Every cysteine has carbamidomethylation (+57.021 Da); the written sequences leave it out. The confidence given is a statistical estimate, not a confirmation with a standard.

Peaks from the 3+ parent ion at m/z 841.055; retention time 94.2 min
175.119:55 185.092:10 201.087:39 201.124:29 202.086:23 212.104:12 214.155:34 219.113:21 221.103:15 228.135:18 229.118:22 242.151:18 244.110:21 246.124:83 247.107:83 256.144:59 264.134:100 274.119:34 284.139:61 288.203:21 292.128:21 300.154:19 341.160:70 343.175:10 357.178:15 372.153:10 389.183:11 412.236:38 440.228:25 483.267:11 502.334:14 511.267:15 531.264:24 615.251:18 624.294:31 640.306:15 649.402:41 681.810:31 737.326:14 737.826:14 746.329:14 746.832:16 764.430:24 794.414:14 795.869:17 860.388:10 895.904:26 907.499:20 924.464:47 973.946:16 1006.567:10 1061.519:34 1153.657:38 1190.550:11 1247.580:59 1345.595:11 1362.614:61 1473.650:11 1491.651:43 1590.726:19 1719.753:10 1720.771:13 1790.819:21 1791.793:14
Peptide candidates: {"QYPWGVAEVEN[Deamidated]GEHCDFTILR": "99%"}
Modified residues: deamidation on N11
Share of listed intensity explained: 75%
Backbone bonds with an ion: 17 of 20
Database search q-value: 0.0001
Protein match: Septin-7 (SEPTIN7, Q16181)
Order taken from the database: Q1-Y2, G5-V6, T18-I19
Matched peaks: y1+ 175.119, y2+ 288.203, y4+ 502.334, y5+ 649.402, y6+ 764.430, y7+ 924.464, y8+ 1061.519, y8++ 531.264, y9+ 1190.550, y10+ 1247.580, y10++ 624.294, y11+ 1362.614, y11++ 681.810, y12+ 1491.651, y12++ 746.329, y13+ 1590.726, y13++ 795.869, y14+ 1719.753, y14++ 860.388, y15+ 1790.819, y15++ 895.904, y17++ 973.946, b2+ 292.128, b3+ 389.183, y11-NH3+ 1345.595, y12-H2O+ 1473.650, y12-H2O++ 737.326, y12-NH3++ 737.826, b2-H2O+ 274.119, b3-NH3+ 372.153, b5-NH3+ 615.251, a2+ 264.134, int AE 201.087, int EV-CO 201.124, int GVA 228.135, int EV 229.118, int WG 244.110, int PW-CO 256.144, int PW 284.139, int VAE 300.154, int PWG 341.160, int WGV 343.175, int GVAE 357.178, int PWGV 440.228, int PWGVA 511.267, int PWGVAE 640.306, y12++ 13C 746.832, y14+ 13C 1720.771

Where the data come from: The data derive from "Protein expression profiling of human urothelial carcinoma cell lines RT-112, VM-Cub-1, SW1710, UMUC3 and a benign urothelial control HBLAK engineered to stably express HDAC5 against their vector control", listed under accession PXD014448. The biological material was derived from Homo sapiens. Recorded for this sample: strain: RT-112; material: cultured cells; genotype: empty vector control; health: urothelial carcinoma; medium: DMEM GlutaMAX with 10% fetal calf serum. For digestion, trypsin was used. Spectra from Q Exactive, fragmentation method HCD.